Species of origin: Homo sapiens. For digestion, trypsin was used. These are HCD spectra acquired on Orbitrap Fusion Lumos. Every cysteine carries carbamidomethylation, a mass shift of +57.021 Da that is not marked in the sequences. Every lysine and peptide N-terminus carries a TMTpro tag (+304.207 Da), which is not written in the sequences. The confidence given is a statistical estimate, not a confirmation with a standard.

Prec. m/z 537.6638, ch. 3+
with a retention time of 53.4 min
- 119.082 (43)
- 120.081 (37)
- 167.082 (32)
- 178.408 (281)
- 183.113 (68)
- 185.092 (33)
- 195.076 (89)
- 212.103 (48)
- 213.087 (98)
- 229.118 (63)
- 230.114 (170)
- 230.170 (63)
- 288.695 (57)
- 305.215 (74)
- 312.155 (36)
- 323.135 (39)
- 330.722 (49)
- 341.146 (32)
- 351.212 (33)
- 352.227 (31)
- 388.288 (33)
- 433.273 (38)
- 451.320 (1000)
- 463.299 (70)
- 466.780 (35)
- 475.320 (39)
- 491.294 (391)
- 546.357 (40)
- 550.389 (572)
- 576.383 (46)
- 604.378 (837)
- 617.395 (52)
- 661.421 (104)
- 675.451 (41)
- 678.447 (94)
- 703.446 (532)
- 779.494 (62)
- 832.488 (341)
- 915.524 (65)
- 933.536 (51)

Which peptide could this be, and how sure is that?
WLVETQVK
Estimated confidence: near certain

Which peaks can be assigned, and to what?
451.320	y1
604.378	b2
550.389	y2
703.446	b3
491.294	b1
832.488	b4
230.114	int(TQ)
661.421	y3-NH3
678.447	y3
305.215	intact tag
463.299	a1
915.524	b5-H2O
229.118	int(VE)
779.494	y4
933.536	b5
212.103	int(TQ-H2O)
576.383	a2
675.451	a3

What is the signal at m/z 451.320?
For m/z 451.320, the assignment is y1: the last residue (K), charge 1+.